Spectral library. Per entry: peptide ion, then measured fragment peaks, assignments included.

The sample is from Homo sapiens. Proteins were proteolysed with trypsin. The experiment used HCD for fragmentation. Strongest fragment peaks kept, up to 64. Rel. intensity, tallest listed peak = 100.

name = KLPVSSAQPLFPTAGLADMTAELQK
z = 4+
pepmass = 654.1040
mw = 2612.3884
peak_mz | RelativeIntensity | Annotation
120.0809 | 28 | imm(F)
129.1023 | 40 | y1-H2O
147.1127 | 15 | y1
169.1334 | 10 | internal-PV-CO
171.1127 | 15 | internal-GL
181.0972 | 16 | internal-PT-H2O
183.1491 | 33 | 
197.1284 | 11 | internal-PV
199.1076 | 14 | internal-PT
200.1024 | 9 | internal-AQ
211.1440 | 43 | b4-NH3 2+
242.1497 | 14 | internal-LQ
242.1862 | 12 | b2
252.1340 | 15 | internal-PTA-H2O
257.1604 | 14 | y2-H2O
258.1444 | 19 | y2-NH3
270.1448 | 9 | internal-PTA
275.1712 | 19 | y2
284.1605 | 10 | internal-PVS
288.6787 | 10 | 
302.1341 | 11 | internal-TAE
327.1659 | 28 | internal-PTAG
333.2025 | 17 | b7-H2O 2+
353.1814 | 9 | internal-ELQ-H2O
358.2127 | 22 | internal-PLF
371.1917 | 9 | internal-ELQ
374.1664 | 10 | internal-SSAQ
388.2562 | 31 | y3
406.2404 | 13 | b8 2+
412.2565 | 14 | 
438.3069 | 12 | b4
440.2514 | 14 | internal-PTAGL
442.2278 | 15 | internal-AELQ
454.7628 | 16 | b9 2+
511.2946 | 13 | 
517.2980 | 35 | y4
570.2867 | 41 | internal-PVSSAQ
588.3350 | 70 | y5
594.3615 | 20 | b6-H2O
612.3718 | 19 | b6
626.3145 | 33 | 
627.3267 | 11 | 
666.3676 | 9 | 
683.4085 | 34 | b7
684.3755 | 29 | 
689.3824 | 100 | y6
700.4358 | 18 | 
714.3666 | 9 | y14-H2O 2+
723.3683 | 29 | y14 2+
794.4432 | 11 | b8-NH3
796.9029 | 19 | y15 2+
811.4666 | 98 | b8
820.4230 | 41 | y7
902.4697 | 10 | 
927.4912 | 10 | 
935.4496 | 65 | y8
983.5177 | 11 | 
988.4749 | 10 | y9-H2O
1006.4864 | 48 | y9
1021.6031 | 36 | b10
1168.6714 | 43 | b11
1176.5935 | 20 | y11
1247.6298 | 14 | y12
1445.7269 | 18 | y14
$$$$
Certainty: very high, 99%

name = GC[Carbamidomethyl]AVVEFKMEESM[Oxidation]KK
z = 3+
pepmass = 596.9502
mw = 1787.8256
peak_mz | RelativeIntensity | Annotation
101.0714 | 19 | 
102.0554 | 8 | imm(E)
104.0533 | 4 | imm(M)
110.0716 | 20 | 
115.0867 | 6 | 
116.0706 | 4 | 
120.0809 | 26 | imm(F)
127.0501 | 4 | 
129.0662 | 4 | 
129.1022 | 100 | y1-H2O
130.0863 | 17 | y1-NH3
131.0816 | 4 | 
133.0434 | 4 | imm(C(cam))
136.0756 | 35 | 
141.0656 | 4 | 
141.1019 | 8 | 
143.1177 | 18 | 
147.1126 | 20 | y1
153.0658 | 5 | 
155.0814 | 4 | 
157.1334 | 4 | 
158.0923 | 4 | 
159.0914 | 4 | 
169.0970 | 5 | 
171.1125 | 15 | 
171.1489 | 7 | 
173.1281 | 7 | 
175.1188 | 30 | 
186.1234 | 4 | 
190.0646 | 6 | a2
198.0871 | 25 | 
199.1078 | 4 | 
199.1445 | 5 | 
201.0326 | 15 | 
201.1233 | 8 | 
217.0810 | 4 | 
218.0592 | 21 | b2
223.1074 | 4 | 
226.1179 | 5 | 
227.1010 | 4 | 
229.1174 | 12 | 
240.1331 | 5 | 
244.1648 | 5 | 
270.1799 | 4 | internal-AVV
275.2075 | 6 | y2
276.1701 | 7 | 
289.0961 | 14 | b3
310.1753 | 4 | 
357.0668 | 4 | 
587.2845 | 6 | y9 2+
638.3086 | 4 | 
669.3422 | 6 | y11-CH4SO 2+
701.3370 | 6 | y11 2+
701.8408 | 7 | y11 2+ 13C
703.3635 | 5 | y6-CH4SO
754.3983 | 4 | 
767.3588 | 5 | y6
786.4004 | 4 | 
834.4000 | 14 | y7-CH4SO
898.3972 | 10 | y7
962.5019 | 6 | y8-CH4SO
963.4839 | 4 | 
1026.4929 | 4 | y8
1109.5719 | 4 | 
$$$$
Certainty: very high, 98%